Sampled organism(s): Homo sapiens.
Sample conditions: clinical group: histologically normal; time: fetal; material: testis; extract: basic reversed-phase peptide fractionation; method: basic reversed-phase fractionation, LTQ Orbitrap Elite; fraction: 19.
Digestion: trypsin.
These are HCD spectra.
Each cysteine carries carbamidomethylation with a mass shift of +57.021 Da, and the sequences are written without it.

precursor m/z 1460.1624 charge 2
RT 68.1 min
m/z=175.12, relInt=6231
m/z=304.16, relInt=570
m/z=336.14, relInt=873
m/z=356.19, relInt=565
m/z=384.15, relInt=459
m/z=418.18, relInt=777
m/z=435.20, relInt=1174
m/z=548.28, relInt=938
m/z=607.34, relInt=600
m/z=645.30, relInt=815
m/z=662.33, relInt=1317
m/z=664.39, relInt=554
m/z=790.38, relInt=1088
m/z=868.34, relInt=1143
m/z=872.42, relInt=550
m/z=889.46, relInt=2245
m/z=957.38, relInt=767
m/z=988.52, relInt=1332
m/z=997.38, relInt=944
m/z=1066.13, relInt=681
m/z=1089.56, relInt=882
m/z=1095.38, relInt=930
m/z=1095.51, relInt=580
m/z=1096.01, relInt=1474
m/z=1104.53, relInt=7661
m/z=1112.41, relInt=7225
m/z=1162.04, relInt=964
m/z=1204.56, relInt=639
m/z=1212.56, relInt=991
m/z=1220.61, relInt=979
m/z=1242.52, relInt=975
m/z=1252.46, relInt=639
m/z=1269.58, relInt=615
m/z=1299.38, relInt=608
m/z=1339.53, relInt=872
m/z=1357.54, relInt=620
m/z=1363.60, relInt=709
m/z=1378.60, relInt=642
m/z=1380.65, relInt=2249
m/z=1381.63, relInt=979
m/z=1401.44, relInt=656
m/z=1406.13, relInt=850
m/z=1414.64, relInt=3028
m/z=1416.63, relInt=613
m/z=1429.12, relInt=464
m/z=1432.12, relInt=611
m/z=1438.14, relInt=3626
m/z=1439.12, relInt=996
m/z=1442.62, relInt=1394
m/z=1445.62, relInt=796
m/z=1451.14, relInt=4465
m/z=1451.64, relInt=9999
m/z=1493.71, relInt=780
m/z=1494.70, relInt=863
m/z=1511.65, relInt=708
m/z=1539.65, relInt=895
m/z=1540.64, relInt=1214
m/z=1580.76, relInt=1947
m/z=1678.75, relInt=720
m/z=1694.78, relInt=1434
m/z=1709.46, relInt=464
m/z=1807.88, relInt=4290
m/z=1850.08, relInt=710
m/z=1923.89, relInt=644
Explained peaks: [(175.12, "y1 +R"), (304.16, "y2 +E"), (435.20, "y3 +M"), (548.28, "y4 +L"), (662.33, "y5 +N"), (790.38, "y6 +Q"), (889.46, "y7 +V"), (988.52, "y8 +V"), (1089.56, "y9 +T"), (1220.61, "y10 +M"), (1380.65, "y11 +C"), (1493.71, "y12 +L"), (1580.76, "y13 +S"), (1694.78, "y14 +N"), (1807.88, "y15 +I"), (1104.53, "y18^2+ +RED"), (1162.04, "y19^2+ +D"), (1212.56, "y20^2+ +T"), (336.14, "b3 +MGF"), (868.34, "b7"), (997.38, "b8 +E"), (1112.41, "b9 +D"), (1339.53, "b11 +IN"), (1539.65, "b13 +SL"), (418.18, "y3-NH3"), (645.30, "y5-NH3"), (872.42, "y7-NH3"), (1363.60, "y11-NH3"), (1095.51, "y18-H2O^2+"), (1096.01, "y18-NH3^2+"), (1095.38, "b9-NH3"), (957.38, "b16-H2O^2+"), (1511.65, "a13"), (1451.14, "prec-H2O^2+"), (1451.64, "prec-NH3^2+"), (356.19, "int. QNL")]
Possible identities:
1) MGFCTDREDINSLCMTVVQNLMER (confidence 0.99)
Mods: only the fixed ones | Elemental formula: C118H195N35O41S5 | Backbone bonds with an ion: 21 of 23 | Taxon: Homo sapiens | Neutral mass: 2918.310 Da